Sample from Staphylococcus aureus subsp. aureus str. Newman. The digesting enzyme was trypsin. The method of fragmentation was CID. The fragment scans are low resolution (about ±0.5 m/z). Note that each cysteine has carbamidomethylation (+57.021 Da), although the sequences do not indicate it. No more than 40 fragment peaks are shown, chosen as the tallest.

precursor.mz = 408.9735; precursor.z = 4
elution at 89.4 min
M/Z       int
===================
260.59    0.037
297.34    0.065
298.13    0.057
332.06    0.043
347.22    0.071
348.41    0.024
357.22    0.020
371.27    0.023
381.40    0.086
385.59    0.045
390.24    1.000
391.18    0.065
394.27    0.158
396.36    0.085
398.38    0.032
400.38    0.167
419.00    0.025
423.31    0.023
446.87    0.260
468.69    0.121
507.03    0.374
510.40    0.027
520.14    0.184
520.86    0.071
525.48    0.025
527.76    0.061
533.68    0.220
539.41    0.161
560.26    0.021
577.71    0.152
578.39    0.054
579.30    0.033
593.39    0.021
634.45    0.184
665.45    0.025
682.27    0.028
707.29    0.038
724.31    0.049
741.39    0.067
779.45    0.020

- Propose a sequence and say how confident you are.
  * NDK[+8.0142]IDFIWSHTLK[+8.0142] (99%)

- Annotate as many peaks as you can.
  593.39 y5
779.45 y6
390.24 y6^2
446.87 y7^2
520.14 y8^2
577.71 y9^2
634.45 y10^2
468.69 y11^3
507.03 y12^3
741.39 b6
371.27 b6^2
381.40 y6-H2O^2